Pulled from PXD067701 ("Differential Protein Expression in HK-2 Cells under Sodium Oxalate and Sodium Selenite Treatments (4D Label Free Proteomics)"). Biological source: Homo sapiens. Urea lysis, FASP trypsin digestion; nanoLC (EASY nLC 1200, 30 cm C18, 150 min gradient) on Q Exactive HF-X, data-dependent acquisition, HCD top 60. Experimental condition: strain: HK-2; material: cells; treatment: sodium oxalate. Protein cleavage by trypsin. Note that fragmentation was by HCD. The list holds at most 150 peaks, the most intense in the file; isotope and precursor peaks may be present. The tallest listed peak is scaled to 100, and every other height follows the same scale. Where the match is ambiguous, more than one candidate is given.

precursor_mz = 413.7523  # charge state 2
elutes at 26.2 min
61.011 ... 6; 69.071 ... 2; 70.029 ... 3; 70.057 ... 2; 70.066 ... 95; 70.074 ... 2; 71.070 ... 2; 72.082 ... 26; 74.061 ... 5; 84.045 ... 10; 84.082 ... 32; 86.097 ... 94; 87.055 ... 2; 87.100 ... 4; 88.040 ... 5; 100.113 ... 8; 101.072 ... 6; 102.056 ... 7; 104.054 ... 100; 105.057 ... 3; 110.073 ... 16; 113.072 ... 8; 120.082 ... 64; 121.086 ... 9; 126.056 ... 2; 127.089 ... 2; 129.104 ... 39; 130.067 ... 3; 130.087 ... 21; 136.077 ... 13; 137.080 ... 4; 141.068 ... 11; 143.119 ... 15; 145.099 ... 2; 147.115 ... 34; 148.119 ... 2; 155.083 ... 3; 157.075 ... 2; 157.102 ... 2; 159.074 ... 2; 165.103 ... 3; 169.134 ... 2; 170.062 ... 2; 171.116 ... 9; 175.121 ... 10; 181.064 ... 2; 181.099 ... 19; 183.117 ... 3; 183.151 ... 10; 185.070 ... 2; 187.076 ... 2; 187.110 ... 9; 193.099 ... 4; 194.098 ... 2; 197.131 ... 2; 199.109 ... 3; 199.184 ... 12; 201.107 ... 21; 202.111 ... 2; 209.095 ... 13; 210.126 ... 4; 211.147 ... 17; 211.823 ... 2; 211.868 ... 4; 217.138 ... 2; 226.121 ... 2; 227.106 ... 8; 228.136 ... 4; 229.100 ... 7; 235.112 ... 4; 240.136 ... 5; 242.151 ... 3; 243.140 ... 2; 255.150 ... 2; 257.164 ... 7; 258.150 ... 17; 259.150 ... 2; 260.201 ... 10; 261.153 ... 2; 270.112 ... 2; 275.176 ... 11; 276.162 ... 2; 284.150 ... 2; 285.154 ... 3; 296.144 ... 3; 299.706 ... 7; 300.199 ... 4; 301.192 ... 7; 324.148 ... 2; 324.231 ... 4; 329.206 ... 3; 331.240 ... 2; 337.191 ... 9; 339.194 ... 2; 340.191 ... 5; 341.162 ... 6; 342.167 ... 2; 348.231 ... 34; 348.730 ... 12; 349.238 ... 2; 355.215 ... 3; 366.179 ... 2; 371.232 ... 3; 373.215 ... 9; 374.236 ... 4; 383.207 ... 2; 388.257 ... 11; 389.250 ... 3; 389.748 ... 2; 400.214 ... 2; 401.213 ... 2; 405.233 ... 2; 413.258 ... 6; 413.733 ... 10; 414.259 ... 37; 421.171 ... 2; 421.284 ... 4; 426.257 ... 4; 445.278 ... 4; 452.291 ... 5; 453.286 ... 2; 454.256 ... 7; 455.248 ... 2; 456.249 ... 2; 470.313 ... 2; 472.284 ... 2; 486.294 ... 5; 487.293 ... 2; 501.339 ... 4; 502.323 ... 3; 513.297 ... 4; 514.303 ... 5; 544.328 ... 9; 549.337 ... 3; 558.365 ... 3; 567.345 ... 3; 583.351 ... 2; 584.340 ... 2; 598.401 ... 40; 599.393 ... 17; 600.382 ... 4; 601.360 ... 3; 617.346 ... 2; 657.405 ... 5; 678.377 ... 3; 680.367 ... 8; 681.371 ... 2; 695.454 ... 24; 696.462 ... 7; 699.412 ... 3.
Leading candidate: MPPLIQK (0.99)
PTMs: none | Precursor mass error: +14.3 ppm | Bonds covered: 6 of 6 | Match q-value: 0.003 | Measured neutral mass: 825.490 Da
Peak assignments: Imm-P at 70.066 | Imm-P isotope at 71.070 | Imm-Q-NH3 at 84.045 | Imm-K-NH3 at 84.082 | Imm-L/I at 86.097 | Imm-L/I isotope at 87.100 | Imm-Q at 101.072 | Imm-M at 104.054 | Imm-M isotope at 105.057 | y1-H2O at 129.104 | y1-NH3 at 130.087 | y1 at 147.115 | y1 isotope at 148.119 | internal PL-CO at 183.151 | a2 at 201.107 | a2 isotope at 202.111 | internal PL at 211.147 | b2 at 229.100 | internal IQ at 242.151 | y2-H2O at 257.164 | y2-NH3 at 258.150 | y2 at 275.176 | y5++ at 299.706 | internal PLI at 324.231 | y6++ at 348.231 | y6++ isotope at 348.730 | y3-NH3 at 371.232 | y3 at 388.257 | precursor-NH3++ at 405.233 | internal PPLI at 421.284 | internal PLIQ at 452.291 | y4 at 501.339 | y5 at 598.401 | b6 at 680.367 | b6 isotope at 681.371 | y6 at 695.454 | y6 isotope at 696.462